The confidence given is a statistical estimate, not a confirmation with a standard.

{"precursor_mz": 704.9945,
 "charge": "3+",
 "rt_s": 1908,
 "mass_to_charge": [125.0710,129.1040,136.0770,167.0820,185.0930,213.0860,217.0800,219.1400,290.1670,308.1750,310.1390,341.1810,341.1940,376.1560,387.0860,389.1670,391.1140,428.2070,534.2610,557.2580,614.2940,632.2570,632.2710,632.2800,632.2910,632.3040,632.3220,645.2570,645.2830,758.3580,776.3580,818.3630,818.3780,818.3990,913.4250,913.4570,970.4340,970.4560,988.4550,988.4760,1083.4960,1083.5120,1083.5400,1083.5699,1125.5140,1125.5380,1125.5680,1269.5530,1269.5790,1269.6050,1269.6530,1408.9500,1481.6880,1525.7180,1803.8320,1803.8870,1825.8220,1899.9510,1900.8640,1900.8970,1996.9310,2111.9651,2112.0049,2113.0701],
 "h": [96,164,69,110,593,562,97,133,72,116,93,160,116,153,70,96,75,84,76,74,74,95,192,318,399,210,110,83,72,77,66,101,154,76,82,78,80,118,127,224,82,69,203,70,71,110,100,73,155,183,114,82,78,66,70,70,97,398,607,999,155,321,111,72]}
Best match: DPPDYWTIHGLWPDKSEG - 90%
Mods: none | Bonds covered: 7 of 17 | Protein match: Ribonuclease T2 (RNASET2, O00584) | Protein positions: 57-74 | Organism: Homo sapiens | Measured neutral mass: 2111.962 Da | Order not fixed by the main ion series: D1-P2, D4-Y5, W6-I8, G10-L11, P13-G18
Assigned peaks:
- y6, 632.29
- y7, 818.36
- y9, 988.48
- y10, 1125.54
- y13, 1525.72
- y15, 1803.83
- y16, 1900.90
- b2, 213.09
- b3, 310.14
- b8, 988.46
- b9, 1125.51
- b12, 1481.69
- y6-H2O, 614.29
- y8-H2O, 913.46
- y9-H2O, 970.46
- b8-H2O, 970.43
- a2, 185.09
- IHG internal, 308.18
- PDK internal, 341.18
- PDY internal, 376.16
- PDKSE internal, 557.26
- PDYWTI internal, 776.36
- Y immonium, 136.08

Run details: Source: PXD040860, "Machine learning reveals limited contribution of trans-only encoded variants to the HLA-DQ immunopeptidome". The sample was sourced from Homo sapiens. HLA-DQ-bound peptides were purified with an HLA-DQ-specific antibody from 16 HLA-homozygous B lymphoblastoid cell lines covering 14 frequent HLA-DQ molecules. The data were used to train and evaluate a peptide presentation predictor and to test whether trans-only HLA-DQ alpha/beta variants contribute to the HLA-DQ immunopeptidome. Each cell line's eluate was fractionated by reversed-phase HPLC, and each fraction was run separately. Digestion: none; peptides measured without protease treatment. Mass spectrometer used: TripleTOF 5600.